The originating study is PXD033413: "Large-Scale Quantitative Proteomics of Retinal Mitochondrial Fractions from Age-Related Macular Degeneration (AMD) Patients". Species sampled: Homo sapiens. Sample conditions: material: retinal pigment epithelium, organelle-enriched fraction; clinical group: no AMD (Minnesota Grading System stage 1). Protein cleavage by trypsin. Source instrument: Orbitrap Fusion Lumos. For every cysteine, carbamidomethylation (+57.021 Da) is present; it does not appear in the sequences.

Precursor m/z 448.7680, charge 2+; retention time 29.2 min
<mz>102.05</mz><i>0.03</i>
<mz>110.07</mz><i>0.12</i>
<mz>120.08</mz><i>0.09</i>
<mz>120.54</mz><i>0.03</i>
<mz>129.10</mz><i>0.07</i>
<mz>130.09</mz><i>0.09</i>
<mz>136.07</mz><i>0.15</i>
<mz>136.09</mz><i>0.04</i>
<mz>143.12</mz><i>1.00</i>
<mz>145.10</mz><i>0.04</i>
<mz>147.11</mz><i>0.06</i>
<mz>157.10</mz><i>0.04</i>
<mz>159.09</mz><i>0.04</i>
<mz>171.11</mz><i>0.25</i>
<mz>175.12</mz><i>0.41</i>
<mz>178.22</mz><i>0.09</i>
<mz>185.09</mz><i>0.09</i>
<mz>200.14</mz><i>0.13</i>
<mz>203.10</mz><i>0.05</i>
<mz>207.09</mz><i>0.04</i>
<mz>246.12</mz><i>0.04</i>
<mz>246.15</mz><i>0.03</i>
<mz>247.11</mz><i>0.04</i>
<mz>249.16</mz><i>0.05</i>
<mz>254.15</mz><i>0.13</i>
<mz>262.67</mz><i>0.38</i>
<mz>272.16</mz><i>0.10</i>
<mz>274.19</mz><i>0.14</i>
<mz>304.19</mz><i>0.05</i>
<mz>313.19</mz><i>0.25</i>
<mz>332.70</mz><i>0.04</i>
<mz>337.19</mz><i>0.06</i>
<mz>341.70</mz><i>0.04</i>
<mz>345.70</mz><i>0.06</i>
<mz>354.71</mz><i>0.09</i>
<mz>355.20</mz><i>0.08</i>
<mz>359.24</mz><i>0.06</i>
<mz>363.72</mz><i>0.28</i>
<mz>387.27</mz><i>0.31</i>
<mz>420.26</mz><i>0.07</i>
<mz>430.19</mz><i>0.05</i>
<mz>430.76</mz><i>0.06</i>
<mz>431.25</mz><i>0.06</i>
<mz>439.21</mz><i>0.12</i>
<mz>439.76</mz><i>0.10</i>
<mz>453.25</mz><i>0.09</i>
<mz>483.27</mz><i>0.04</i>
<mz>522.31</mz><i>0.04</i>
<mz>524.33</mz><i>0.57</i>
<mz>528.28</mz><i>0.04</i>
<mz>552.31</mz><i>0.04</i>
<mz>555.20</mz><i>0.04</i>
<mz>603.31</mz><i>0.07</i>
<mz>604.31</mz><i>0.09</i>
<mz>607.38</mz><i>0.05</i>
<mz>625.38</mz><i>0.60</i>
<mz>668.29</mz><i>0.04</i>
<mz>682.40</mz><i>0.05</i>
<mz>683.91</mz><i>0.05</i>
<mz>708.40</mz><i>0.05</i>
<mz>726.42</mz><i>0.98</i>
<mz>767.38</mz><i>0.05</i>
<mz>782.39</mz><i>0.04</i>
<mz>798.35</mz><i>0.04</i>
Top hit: GLTTHLVR
Probability correct: 99%
Lower-ranked matches: -
PTMs: none
Mass error: -2.8 ppm
Explained intensity: 71%
Bond coverage: 7 of 7
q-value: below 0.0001
Organism: Homo sapiens
Observed mass: 895.521 Da
Stretches of unproven order: none
Matched peaks:
<mz>102.05</mz><i>0.03</i> (none)
<mz>110.07</mz><i>0.12</i> (Imm-H)
<mz>120.08</mz><i>0.09</i> (none)
<mz>120.54</mz><i>0.03</i> (none)
<mz>129.10</mz><i>0.07</i> (none)
<mz>130.09</mz><i>0.09</i> (none)
<mz>136.07</mz><i>0.15</i> (none)
<mz>136.09</mz><i>0.04</i> (none)
<mz>143.12</mz><i>1.00</i> (a2)
<mz>145.10</mz><i>0.04</i> (none)
<mz>147.11</mz><i>0.06</i> (none)
<mz>157.10</mz><i>0.04</i> (none)
<mz>159.09</mz><i>0.04</i> (none)
<mz>171.11</mz><i>0.25</i> (b2)
<mz>175.12</mz><i>0.41</i> (y1)
<mz>178.22</mz><i>0.09</i> (none)
<mz>185.09</mz><i>0.09</i> (TT-H2O internal)
<mz>200.14</mz><i>0.13</i> (none)
<mz>203.10</mz><i>0.05</i> (TT internal)
<mz>207.09</mz><i>0.04</i> (none)
<mz>246.12</mz><i>0.04</i> (none)
<mz>246.15</mz><i>0.03</i> (none)
<mz>247.11</mz><i>0.04</i> (none)
<mz>249.16</mz><i>0.05</i> (none)
<mz>254.15</mz><i>0.13</i> (b3-H2O)
<mz>262.67</mz><i>0.38</i> (y4^2+)
<mz>272.16</mz><i>0.10</i> (b3)
<mz>274.19</mz><i>0.14</i> (y2)
<mz>304.19</mz><i>0.05</i> (y5-H2O^2+)
<mz>313.19</mz><i>0.25</i> (y5^2+)
<mz>332.70</mz><i>0.04</i> (none)
<mz>337.19</mz><i>0.06</i> (none)
<mz>341.70</mz><i>0.04</i> (none)
<mz>345.70</mz><i>0.06</i> (none)
<mz>354.71</mz><i>0.09</i> (y6-H2O^2+)
<mz>355.20</mz><i>0.08</i> (none)
<mz>359.24</mz><i>0.06</i> (none)
<mz>363.72</mz><i>0.28</i> (y6^2+)
<mz>387.27</mz><i>0.31</i> (y3)
<mz>420.26</mz><i>0.07</i> (y7^2+)
<mz>430.19</mz><i>0.05</i> (none)
<mz>430.76</mz><i>0.06</i> (none)
<mz>431.25</mz><i>0.06</i> (none)
<mz>439.21</mz><i>0.12</i> (none)
<mz>439.76</mz><i>0.10</i> (precursor-H2O^2+)
<mz>453.25</mz><i>0.09</i> (LTTH internal)
<mz>483.27</mz><i>0.04</i> (none)
<mz>522.31</mz><i>0.04</i> (none)
<mz>524.33</mz><i>0.57</i> (y4)
<mz>528.28</mz><i>0.04</i> (none)
<mz>552.31</mz><i>0.04</i> (none)
<mz>555.20</mz><i>0.04</i> (none)
<mz>603.31</mz><i>0.07</i> (none)
<mz>604.31</mz><i>0.09</i> (none)
<mz>607.38</mz><i>0.05</i> (none)
<mz>625.38</mz><i>0.60</i> (y5)
<mz>668.29</mz><i>0.04</i> (none)
<mz>682.40</mz><i>0.05</i> (none)
<mz>683.91</mz><i>0.05</i> (none)
<mz>708.40</mz><i>0.05</i> (none)
<mz>726.42</mz><i>0.98</i> (y6)
<mz>767.38</mz><i>0.05</i> (none)
<mz>782.39</mz><i>0.04</i> (none)
<mz>798.35</mz><i>0.04</i> (none)